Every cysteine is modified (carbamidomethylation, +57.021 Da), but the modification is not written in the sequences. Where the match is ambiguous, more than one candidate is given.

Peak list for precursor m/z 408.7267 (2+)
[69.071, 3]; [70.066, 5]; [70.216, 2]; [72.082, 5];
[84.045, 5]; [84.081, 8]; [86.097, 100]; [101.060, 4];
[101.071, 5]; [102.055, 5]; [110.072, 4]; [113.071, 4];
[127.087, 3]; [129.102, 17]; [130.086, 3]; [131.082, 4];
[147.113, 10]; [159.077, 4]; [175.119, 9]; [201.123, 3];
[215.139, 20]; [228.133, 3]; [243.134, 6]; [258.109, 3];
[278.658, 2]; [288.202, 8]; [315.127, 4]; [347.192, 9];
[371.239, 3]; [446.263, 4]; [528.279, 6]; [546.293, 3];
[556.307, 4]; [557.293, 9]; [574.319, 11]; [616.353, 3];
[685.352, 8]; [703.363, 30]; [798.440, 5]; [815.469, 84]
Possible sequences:
* IEQVAEK	very high, 99%
PTMs: none
Theoretical neutral mass: 815.4389 Da
Bond coverage: 5 of 6
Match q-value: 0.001
Organism: Pseudomonas aeruginosa
Stretches of unproven order: A5-E6
Peak labels: 86.097 is L/I immonium, 703.363 is y6, 215.139 is a2, 129.102 is y1-H2O, 574.319 is y5, 147.113 is y1, 557.293 is y5-NH3, 347.192 is y3, 685.352 is y6-H2O, 84.081 is K-NH3 immonium, 243.134 is b2, 84.045 is E-H2O immonium, 72.082 is V immonium, 102.055 is E immonium, 101.071 is Q immonium, 446.263 is y4, 556.307 is y5-H2O, 130.086 is y1-NH3, 228.133 is int(QV), 258.109 is int(EQ), 278.658 is y5-H2O(2+)

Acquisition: The sample material stems from Pseudomonas aeruginosa BWHPSA046. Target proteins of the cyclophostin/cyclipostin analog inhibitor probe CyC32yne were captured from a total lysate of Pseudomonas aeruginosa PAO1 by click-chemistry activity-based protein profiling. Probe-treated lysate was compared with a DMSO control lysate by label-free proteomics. Experimental condition: strain: PAO1; material: total cell lysate; extract: streptavidin enrichment of desthiobiotin-clicked proteins. For digestion, trypsin was used. Instrument: Q Exactive Plus. Peaks come from MaxQuant's processed lists, in which most multiply charged fragments are given as 1+.